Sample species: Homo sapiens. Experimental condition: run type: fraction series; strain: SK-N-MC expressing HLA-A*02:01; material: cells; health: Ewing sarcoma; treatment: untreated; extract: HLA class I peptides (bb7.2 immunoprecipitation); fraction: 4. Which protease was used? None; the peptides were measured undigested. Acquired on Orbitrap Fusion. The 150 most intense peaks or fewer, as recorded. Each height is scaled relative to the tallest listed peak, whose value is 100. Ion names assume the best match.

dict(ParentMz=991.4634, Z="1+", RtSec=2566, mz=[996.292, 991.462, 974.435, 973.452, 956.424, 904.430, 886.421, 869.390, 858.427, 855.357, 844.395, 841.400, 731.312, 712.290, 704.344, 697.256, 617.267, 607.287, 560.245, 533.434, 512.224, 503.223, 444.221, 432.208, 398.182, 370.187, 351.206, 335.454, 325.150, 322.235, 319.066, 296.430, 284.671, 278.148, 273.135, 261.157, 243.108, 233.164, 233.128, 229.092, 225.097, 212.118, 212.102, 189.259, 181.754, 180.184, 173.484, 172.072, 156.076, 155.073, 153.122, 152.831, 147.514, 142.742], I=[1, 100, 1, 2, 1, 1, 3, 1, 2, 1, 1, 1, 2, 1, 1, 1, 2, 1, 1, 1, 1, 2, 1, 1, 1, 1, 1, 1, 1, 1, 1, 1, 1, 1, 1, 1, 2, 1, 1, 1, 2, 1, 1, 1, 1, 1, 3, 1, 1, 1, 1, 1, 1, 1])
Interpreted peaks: 243.108 y2; 503.223 y4; 560.245 y5; 617.267 y6; 731.312 y7; 844.395 y8; 261.157 b2; 886.421 b8; 225.097 y2-H2O; 869.390 b8-NH3; 233.164 a2; 858.427 a8; 973.452 prec-H2O; 974.435 prec-NH3; 991.462 prec; 172.072 internal NG; 212.102 internal GGP; 229.092 internal NGG; 398.182 internal PYH
Proposed sequence: FLNGGPYHS (confidence 99%)
Modified residues: none
Formula: C46H62N12O13
Monoisotopic mass: 990.4559 Da
Share of listed intensity explained: 87%
Cleavages seen: 7 of 8
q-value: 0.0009
Protein: WW domain-containing transcription regulator protein 1 (WWTR1, Q9GZV5)
Measured neutral mass: 990.456 Da